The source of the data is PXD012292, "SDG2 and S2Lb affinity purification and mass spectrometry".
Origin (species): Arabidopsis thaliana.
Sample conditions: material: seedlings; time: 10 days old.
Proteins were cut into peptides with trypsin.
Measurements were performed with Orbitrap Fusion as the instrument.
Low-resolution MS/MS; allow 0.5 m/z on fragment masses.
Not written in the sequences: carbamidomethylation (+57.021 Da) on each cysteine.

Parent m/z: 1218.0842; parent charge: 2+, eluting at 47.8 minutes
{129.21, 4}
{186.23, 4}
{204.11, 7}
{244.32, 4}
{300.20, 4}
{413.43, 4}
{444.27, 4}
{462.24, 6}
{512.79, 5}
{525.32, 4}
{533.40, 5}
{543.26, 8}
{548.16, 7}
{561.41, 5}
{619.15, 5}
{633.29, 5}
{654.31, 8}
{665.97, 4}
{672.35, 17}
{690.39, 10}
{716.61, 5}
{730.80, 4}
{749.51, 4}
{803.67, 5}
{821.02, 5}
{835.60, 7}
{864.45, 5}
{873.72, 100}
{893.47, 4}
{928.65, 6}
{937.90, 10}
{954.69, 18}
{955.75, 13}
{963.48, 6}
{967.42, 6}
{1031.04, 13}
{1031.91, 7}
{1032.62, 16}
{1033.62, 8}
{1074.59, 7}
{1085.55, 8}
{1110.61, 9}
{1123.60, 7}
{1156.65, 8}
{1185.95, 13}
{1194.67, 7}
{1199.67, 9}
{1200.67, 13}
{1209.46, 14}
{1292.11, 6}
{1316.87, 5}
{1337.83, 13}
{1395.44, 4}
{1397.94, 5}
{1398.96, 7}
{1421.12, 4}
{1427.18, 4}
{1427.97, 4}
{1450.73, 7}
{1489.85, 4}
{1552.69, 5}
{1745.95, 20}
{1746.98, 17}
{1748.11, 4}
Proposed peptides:
1) TDASSVEPPTLSSTVQSEAYHTK - confident, 99%
Calculated mass: 2434.1500 Da; Precursor error: +1.6 ppm; Explained intensity: 51%; Cleavages seen: 10 of 22
Peaks accounted for: {"129.21": "y(1)-H2O+", "444.27": "b(5)-H2O+", "462.24": "b(5)+", "533.40": "a(6)+", "543.26": "b(6)-H2O+", "561.41": "b(6)+", "672.35": "b(7)-H2O+", "690.39": "b(7)+", "835.60": "y(7)+", "873.72": "y(16)++", "937.90": "y(17)++", "963.48": "y(8)+", "967.42": "b(10)-H2O+", "1031.04": "y(19)++", "1074.59": "y(20)++", "1185.95": "b(12)+", "1209.46": "p-H2O++", "1337.83": "y(12)+", "1450.73": "y(13)+", "1745.95": "y(16)+", "1746.98": "y(16)+ isotope"}